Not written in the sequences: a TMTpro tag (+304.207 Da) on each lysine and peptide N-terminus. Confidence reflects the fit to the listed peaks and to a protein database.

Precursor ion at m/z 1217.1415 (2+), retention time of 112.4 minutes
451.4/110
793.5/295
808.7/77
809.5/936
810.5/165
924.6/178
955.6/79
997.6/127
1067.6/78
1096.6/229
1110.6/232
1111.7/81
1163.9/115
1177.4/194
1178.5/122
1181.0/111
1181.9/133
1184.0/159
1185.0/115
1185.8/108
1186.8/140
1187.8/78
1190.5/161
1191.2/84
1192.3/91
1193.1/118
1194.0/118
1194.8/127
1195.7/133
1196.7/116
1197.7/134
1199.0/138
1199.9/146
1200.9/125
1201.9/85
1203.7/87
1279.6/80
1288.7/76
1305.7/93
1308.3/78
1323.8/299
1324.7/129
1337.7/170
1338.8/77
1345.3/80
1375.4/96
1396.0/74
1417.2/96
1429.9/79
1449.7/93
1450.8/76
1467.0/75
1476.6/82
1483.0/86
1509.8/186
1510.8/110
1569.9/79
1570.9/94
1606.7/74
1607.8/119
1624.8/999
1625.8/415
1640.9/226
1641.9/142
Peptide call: ATGGSDGFVNIWDPFNK
Conf.: 90%
Formula: C99[13C]14H167N23[15N]4O32
Share of listed intensity explained: 55%
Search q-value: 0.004
Protein match: Mitotic checkpoint protein BUB3 (BUB3, O43684)
Species: Homo sapiens
Precursor neutral mass: 2432.268 Da
Order not fixed by the main ion series: A1-D6, G7-F8, N10-I11, P14-N16
Matched peaks: 451.4 [y1], 793.5 [b6], 809.5 [y4], 810.5 [y4 13C], 924.6 [y5], 997.6 [b8], 1096.6 [b9], 1110.6 [y6], 1111.7 [y6 13C], 1305.7 [b11-H2O], 1323.8 [b11], 1324.7 [b11 13C], 1337.7 [y8], 1338.8 [y8 13C], 1509.8 [b12], 1510.8 [b12 13C], 1606.7 [b13-H2O], 1607.8 [b13-NH3], 1624.8 [b13], 1625.8 [b13 13C], 1640.9 [y11], 1641.9 [y11 13C]

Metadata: Organism: Homo sapiens. Trypsin digestion with RapiGest, TMTpro 16plex labelling, C18 SPE, Accucore150 column 180 min gradient, Orbitrap Fusion Lumos, MS3 TMT with real-time search. The sample: strain: HEK293T; material: cultured cells; extract: AHA-labelled newly synthesized proteins, streptavidin enrichment. Proteins were subjected to digestion with trypsin. MS/MS on Orbitrap Fusion Lumos, fragmentation by CID. Fragment m/z values are accurate only to about 0.5.